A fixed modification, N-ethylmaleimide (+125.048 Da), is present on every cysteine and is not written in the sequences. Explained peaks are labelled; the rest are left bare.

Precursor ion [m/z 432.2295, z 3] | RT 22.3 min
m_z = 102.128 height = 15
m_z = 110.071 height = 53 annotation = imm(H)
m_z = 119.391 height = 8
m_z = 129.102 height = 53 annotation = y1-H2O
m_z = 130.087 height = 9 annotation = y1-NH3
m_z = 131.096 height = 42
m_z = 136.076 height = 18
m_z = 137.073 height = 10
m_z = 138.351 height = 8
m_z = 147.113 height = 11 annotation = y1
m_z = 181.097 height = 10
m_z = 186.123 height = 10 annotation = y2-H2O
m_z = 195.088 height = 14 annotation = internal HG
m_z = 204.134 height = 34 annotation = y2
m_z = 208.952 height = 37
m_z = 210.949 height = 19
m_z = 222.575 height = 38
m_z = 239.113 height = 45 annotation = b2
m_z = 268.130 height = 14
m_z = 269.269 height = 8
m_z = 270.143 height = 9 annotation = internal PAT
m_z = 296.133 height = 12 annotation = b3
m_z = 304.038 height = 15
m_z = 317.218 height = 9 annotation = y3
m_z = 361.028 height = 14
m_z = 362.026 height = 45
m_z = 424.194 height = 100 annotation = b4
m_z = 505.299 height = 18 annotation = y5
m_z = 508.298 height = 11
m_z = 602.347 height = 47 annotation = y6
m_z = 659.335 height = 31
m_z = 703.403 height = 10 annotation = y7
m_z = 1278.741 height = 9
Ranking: {"THGQPATPSTIGK": "confident"}
Elemental formula: C55H91N17O19 | Monoisotopic mass: 1293.6677 Da | Bonds covered: 9 of 12 | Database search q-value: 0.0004 | Protein match: Adenylosuccinate lyase (purB, P0AB89) | Residues: 170-182 | Taxon: Escherichia coli | Residues whose order the peaks leave open: T1-H2, P5-A6, S9-T10

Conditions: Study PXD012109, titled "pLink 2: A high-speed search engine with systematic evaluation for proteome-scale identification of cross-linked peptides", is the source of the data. The sample was taken from Escherichia coli. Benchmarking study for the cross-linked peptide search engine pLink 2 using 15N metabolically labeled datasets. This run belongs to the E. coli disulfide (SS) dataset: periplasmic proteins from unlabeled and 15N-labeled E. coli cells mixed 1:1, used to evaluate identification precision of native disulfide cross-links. The proteins had been digested by trypsin. Spectra from Q Exactive, fragmentation method HCD.